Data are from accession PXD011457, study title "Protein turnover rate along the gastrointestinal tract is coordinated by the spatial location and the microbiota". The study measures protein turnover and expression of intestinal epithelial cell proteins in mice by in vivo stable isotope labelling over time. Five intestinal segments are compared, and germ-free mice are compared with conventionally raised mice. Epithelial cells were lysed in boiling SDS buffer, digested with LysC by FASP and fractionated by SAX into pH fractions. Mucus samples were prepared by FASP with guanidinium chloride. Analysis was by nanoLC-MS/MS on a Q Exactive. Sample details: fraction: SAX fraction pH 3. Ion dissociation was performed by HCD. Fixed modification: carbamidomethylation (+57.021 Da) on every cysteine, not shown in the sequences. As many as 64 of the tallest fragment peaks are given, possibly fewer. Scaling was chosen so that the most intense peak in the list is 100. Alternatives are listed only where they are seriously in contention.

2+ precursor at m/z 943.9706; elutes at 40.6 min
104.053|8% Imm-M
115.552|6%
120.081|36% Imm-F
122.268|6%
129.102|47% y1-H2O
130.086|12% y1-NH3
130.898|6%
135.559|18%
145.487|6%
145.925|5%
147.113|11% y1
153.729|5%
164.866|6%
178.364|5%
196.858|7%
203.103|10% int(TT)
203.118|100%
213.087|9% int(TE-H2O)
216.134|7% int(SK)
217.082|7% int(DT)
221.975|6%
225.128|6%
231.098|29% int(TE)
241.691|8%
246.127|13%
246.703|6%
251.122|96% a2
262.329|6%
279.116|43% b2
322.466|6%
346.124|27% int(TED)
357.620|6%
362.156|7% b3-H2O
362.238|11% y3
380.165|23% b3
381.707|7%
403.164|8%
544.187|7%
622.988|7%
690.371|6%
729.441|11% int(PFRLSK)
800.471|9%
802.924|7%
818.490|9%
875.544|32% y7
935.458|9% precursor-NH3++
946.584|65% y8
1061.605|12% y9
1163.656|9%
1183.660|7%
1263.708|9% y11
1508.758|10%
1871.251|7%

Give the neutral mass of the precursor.
Computed: 1885.927 Da. Method: (m/z − 1.00728) × 2.

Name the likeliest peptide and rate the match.
FMTEDTTDAPFRLSKK
Estimated confidence: 99%

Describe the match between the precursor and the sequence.
The deviation from the calculated m/z of 943.9695 is +1.2 ppm.

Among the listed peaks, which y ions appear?
y1, y3, y7, y8, y9 and y11.

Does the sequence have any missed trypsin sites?
Total missed: 2 (after R12 and K15).

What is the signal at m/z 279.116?
m/z 279.116 = b2; the first 2 residues (FM), charge 1+.